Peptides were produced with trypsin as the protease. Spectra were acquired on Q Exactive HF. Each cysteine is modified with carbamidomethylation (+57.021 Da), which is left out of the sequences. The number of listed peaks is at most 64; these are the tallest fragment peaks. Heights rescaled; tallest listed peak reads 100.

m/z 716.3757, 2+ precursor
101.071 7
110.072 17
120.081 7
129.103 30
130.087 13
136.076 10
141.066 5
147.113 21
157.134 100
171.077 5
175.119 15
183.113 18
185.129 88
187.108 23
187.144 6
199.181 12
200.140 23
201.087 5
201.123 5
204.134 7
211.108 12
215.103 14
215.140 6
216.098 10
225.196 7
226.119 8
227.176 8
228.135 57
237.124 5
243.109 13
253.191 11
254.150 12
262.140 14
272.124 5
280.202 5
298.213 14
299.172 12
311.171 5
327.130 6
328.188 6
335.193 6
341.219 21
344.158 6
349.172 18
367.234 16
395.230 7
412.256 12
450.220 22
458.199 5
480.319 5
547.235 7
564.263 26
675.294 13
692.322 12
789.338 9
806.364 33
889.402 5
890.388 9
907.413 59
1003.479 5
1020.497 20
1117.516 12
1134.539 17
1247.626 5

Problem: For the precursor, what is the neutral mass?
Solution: A neutral mass of 1430.737 Da follows from (m/z − 1.00728) × 2.

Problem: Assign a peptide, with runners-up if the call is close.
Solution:
1. ALLNLTNQNTSDK: secure

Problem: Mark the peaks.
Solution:
- 101.07: immonium Q
- 129.10: y1-H2O
- 130.09: y1-NH3
- 147.11: y1
- 157.13: a2
- 185.13: b2
- 187.14: internal LT-CO
- 199.18: internal LL-CO
- 200.14: internal LN-CO
- 215.14: internal LT
- 216.10: internal TN
- 227.18: internal LL
- 228.14: internal LN
- 243.11: internal NQ
- 262.14: y2
- 280.20: b3-H2O
- 298.21: b3
- 341.22: internal LLN
- 344.16: internal TNQ
- 349.17: y3
- 395.23: b4-NH3
- 412.26: b4
- 450.22: y4
- 458.20: internal TNQN
- 547.24: y5-NH3
- 564.26: y5
- 675.29: y6-NH3
- 692.32: y6
- 789.34: y7-NH3
- 806.36: y7
- 889.40: y8-H2O
- 890.39: y8-NH3
- 907.41: y8
- 1003.48: y9-NH3
- 1020.50: y9
- 1117.52: y10-NH3
- 1134.54: y10
- 1247.63: y11

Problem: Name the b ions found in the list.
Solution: b2, b3 and b4.

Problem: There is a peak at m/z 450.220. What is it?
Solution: The m/z 450.220 peak is y4, meaning the last 4 residues (TSDK), charge 1+.